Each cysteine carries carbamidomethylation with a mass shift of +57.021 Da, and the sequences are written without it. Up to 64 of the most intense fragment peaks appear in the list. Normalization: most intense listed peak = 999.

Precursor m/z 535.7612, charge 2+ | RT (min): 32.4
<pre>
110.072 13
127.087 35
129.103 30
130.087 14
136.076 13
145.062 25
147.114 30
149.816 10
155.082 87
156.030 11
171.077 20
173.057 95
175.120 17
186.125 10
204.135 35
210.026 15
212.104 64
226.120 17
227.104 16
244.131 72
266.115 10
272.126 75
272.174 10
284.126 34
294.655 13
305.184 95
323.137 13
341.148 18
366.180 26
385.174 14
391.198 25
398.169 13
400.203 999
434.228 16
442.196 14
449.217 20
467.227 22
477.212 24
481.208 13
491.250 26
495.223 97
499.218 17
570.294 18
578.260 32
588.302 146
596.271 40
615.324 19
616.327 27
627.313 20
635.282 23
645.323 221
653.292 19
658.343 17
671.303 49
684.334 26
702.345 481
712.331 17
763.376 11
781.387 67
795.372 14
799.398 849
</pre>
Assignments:
  127.087 int. PG-CO
  129.103 y1-H2O
  130.087 y1-NH3
  145.062 a2
  147.114 y1
  155.082 int. PG
  173.057 b2
  186.125 y2-H2O
  204.135 y2
  212.104 int. PGG
  244.131 a3
  266.115 int. PGE-H2O
  272.126 b3
  284.126 int. PGE
  294.655 y6^2
  305.184 y3
  341.148 int. GPGE
  366.180 int. PGGPG
  385.174 int. PGET
  391.198 y9-H2O^2
  400.203 y9^2
  434.228 y4
  442.196 int. PGETG
  491.250 y5
  495.223 int. PGGPGE
  570.294 y6-H2O
  588.302 y6
  627.313 y7-H2O
  645.323 y7
  684.334 y8-H2O
  702.345 y8
  781.387 y9-H2O
  799.398 y9
Candidates:
1. DGVPGGPGETGK (prob. 99%)
Chemical formula: C44H71N13O18 | Theoretical neutral mass: 1069.5040 Da | Matched intensity: 88% | Backbone bonds with an ion: 10 of 11 | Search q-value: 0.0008 | Protein match: Collagen alpha-3(VI) chain (COL6A3, P12111) | Location: 2185-2196 | Species: Homo sapiens | Precursor neutral mass: 1069.508 Da

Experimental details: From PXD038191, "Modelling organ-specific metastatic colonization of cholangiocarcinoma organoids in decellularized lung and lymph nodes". The specimen is from Homo sapiens. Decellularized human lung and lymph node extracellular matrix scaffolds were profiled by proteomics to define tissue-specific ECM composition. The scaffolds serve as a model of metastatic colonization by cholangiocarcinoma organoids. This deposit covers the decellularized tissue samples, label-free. Recorded for this sample: material: decellularized lung tissue. Protein cleavage by trypsin. Acquisition: HCD on Orbitrap Fusion Lumos.